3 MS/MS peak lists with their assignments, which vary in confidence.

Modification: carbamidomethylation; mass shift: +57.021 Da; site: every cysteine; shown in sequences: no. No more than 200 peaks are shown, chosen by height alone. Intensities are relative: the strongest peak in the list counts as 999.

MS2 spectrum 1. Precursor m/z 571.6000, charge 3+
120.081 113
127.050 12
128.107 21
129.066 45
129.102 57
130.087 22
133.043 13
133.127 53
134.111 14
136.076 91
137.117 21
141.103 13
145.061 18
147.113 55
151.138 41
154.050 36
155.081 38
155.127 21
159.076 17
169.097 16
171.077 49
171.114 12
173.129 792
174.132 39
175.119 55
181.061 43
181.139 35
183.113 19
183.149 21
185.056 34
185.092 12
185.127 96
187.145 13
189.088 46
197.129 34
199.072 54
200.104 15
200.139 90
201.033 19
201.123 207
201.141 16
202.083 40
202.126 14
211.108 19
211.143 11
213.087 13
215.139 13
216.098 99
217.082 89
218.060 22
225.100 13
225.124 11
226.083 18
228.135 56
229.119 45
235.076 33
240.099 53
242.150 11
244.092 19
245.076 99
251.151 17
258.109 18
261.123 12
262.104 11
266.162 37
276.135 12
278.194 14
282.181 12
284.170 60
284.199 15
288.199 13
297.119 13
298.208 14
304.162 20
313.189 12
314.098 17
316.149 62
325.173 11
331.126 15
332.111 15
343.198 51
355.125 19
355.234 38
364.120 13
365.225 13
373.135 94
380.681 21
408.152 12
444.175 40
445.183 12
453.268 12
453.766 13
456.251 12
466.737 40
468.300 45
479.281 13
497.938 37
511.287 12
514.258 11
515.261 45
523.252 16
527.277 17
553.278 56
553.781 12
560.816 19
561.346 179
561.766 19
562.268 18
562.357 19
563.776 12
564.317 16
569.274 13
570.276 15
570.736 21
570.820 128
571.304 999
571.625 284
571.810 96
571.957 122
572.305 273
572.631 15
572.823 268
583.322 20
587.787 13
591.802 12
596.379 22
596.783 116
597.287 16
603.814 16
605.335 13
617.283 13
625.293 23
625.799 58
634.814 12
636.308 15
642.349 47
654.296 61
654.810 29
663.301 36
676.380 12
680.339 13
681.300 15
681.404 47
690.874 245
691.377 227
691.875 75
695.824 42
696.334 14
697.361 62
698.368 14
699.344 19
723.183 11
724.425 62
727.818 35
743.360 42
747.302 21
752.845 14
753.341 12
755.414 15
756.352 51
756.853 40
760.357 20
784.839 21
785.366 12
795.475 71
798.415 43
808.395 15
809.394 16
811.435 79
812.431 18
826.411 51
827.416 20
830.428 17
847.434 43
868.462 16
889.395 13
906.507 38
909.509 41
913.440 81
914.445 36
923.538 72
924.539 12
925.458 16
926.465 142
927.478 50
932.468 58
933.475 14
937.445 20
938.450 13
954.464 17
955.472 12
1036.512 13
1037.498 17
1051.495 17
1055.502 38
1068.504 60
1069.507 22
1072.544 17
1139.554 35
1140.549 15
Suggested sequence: SLDEQANQENDALHK via the M+1 peak
Assignment confidence: moderate, 80%
Next best: SLDEQ[Deamidated]ANQENDALHK (very low, 10%)
Either deamidation, or the instrument picked a heavier isotope.
Fragment ions for the leading candidate: 129.102 y1-18, 130.087 y1-17, 147.113 y1, 173.129 a2, 174.132 a2 M+1, 183.113 b2-18, 201.123 b2, 202.126 b2 M+1, 266.162 y2-18, 284.170 y2, 316.149 b3, 355.125 internal DEQ-18, 373.135 internal DEQ, 444.175 internal DEQA, 468.300 y4, 561.766 y10-17^2, 562.268 y10-17^2 M+1, 583.322 y5, 625.293 y11-18^2, 625.799 y11-17^2, 680.339 y6-17, 697.361 y6, 698.368 y6 M+1, 756.352 y13^2, 756.853 y13^2 M+1, 808.395 y7-18, 809.394 y7-17, 826.411 y7, 827.416 y7 M+1, 937.445 y8-17, 938.450 y8-17 M+1, 954.464 y8, 955.472 y8 M+1, 1051.495 y9-17, 1068.504 y9, 1069.507 y9 M+1, 1139.554 y10, 1140.549 y10 M+1

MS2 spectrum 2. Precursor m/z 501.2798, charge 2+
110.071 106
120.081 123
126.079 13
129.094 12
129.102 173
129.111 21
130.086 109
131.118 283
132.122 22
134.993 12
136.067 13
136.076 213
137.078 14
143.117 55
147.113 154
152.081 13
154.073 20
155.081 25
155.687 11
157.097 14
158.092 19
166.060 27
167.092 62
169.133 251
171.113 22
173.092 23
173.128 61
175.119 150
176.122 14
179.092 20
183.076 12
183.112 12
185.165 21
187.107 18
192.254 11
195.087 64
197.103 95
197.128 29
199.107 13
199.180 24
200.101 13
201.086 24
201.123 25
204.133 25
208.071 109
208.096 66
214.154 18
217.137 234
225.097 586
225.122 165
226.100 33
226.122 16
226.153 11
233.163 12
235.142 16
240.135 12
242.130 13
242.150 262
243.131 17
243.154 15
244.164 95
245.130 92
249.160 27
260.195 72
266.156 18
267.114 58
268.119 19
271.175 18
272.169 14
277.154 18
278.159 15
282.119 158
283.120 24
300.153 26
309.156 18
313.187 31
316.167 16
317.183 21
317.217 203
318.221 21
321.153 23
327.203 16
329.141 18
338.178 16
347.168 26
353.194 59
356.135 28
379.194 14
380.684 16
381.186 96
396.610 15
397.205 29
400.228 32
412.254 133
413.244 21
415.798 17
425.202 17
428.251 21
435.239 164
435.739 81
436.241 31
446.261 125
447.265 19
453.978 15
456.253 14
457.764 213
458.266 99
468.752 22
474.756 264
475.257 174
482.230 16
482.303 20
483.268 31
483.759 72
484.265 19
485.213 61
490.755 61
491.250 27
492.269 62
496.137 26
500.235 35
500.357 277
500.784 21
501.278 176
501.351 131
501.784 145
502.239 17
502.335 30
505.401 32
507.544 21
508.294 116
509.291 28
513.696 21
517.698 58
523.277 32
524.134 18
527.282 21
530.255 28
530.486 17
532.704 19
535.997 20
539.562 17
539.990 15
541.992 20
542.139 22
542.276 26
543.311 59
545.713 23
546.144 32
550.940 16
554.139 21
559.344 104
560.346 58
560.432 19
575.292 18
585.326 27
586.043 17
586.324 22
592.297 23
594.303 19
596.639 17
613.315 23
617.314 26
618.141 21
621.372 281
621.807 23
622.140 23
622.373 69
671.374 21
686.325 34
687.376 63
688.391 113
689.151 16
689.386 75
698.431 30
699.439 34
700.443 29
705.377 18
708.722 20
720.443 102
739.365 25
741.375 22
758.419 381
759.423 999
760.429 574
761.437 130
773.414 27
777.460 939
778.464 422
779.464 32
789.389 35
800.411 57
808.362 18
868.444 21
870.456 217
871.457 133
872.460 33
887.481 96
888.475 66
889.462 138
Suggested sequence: LQAEIEGLK via the M+1 peak
Assignment confidence: high, 90%
Fragment ions: 129.102 y1-18, 130.086 y1-17, 147.113 y1, 214.154 a2, 225.122 b2-17, 242.150 b2, 243.154 b2 M+1, 260.195 y2, 300.153 internal IEG, 313.187 b3, 317.217 y3, 318.221 y3 M+1, 425.202 b4-17, 428.251 y4-18, 435.239 y8-18^2, 435.739 y8-18^2 M+1, 436.241 y8-18^2 M+2, 446.261 y4, 447.265 y4 M+1, 492.269 parent-17^2, 500.784 parent^2, 559.344 y5, 560.346 y5 M+1, 688.391 y6, 741.375 b7, 759.423 y7, 760.429 y7 M+1, 761.437 y7 M+2, 870.456 y8-17, 871.457 y8-17 M+1, 872.460 y8-17 M+2, 887.481 y8

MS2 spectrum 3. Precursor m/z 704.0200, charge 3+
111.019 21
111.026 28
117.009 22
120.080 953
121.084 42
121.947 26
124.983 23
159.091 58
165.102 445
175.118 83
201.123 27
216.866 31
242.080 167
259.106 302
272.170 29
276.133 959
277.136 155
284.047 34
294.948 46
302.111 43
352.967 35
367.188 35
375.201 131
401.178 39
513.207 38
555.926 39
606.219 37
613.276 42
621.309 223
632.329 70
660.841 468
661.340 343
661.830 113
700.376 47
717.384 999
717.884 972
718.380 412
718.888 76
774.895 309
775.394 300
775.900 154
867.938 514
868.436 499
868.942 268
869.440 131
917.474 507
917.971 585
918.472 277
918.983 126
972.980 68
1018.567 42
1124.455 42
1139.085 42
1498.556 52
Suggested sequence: FQVWDLGGQTSIRPYWR via the M+1 peak
Assignment confidence: high, 90%
Fragment ions: 120.080 imm F, 121.084 imm F M+1, 159.091 imm W, 175.118 y1, 201.123 internal SI, 259.106 b2-17, 276.133 b2, 277.136 b2 M+1, 302.111 internal WD, 375.201 b3, 401.178 internal VWD, 621.309 y4, 632.329 y10^2, 660.841 y11^2, 661.340 y11^2 M+1, 717.384 y12^2, 717.884 y12^2 M+1, 718.380 y12^2 M+2, 718.888 y12^2 M+3, 774.895 y13^2, 775.394 y13^2 M+1, 775.900 y13^2 M+2, 867.938 y14^2, 868.436 y14^2 M+1, 868.942 y14^2 M+2, 869.440 y14^2 M+3, 917.474 y15^2, 917.971 y15^2 M+1, 918.472 y15^2 M+2, 972.980 y16-17^2

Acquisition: Sample species: Homo sapiens. Protease used: trypsin. These are HCD spectra.